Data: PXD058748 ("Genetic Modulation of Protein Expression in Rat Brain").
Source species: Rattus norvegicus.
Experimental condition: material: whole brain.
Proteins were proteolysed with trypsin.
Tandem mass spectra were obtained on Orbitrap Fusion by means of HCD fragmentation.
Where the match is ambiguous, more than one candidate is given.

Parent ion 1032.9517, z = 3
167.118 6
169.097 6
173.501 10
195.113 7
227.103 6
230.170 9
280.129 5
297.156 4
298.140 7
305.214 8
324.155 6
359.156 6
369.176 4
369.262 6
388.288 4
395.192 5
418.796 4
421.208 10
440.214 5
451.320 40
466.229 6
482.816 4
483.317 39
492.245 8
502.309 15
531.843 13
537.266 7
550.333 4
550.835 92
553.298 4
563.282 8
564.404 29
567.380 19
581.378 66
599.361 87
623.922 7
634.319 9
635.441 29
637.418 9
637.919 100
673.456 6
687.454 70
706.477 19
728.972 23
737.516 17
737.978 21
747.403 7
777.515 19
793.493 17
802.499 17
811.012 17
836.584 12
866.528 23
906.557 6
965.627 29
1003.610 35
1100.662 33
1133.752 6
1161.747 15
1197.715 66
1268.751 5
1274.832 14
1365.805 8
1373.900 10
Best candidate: (+304.21)-K(+304.21)VEPVLVTEQPAPPPEAAALK(+304.21) [very high, 99%]
Formula: C124[13C]21H241N27[15N]6O39
Theoretical neutral mass: 3095.8416 Da
Backbone bonds with an ion: 20 of 20
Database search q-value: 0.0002
Source protein: Kinectin 1 (Ktn1, A0A8I6A4W2)
Protein positions: 142-162
Taxon: Rattus norvegicus
Observed mass: 3095.833 Da
What each peak is:
167.118 6 PP-CO internal
169.097 6 PA internal
173.501 10 ?
195.113 7 PP internal
227.103 6 EP internal
230.170 9 ?
280.129 5 PEA-H2O internal
297.156 4 QPA internal
298.140 7 PEA internal
305.214 8 intact tag
324.155 6 PPE internal
359.156 6 TEQ internal
369.176 4 PEAA internal
369.262 6 b1 2+
388.288 4 ?
395.192 5 PPEA internal
418.796 4 b2 2+
421.208 10 PPPE internal
440.214 5 PEAAA internal
451.320 40 y1
466.229 6 PPEAA internal
482.816 4 ?
483.317 39 b3 2+
492.245 8 PPPEA internal
502.309 15 y7 2+
531.843 13 b4 2+
537.266 7 PPEAAA internal
550.333 4 ?
550.835 92 y8 2+
553.298 4 PEAAAL internal
563.282 8 PPPEAA internal
564.404 29 y2
567.380 19 ?
581.378 66 b5 2+
599.361 87 y9 2+
623.922 7 ?
634.319 9 ?
635.441 29 y3
637.418 9 ?
637.919 100 b6 2+
673.456 6 ?
687.454 70 b7 2+
706.477 19 y4
728.972 23 b8-H2O 2+
737.516 17 b1
737.978 21 b8 2+
747.403 7 ?
777.515 19 y5
793.493 17 b9-H2O 2+
802.499 17 b9 2+
811.012 17 ?
836.584 12 b2
866.528 23 b10 2+
906.557 6 y6
965.627 29 b3
1003.610 35 y7
1100.662 33 y8
1133.752 6 a5
1161.747 15 b5
1197.715 66 y9
1268.751 5 y10
1274.832 14 b6
1365.805 8 y11
1373.900 10 b7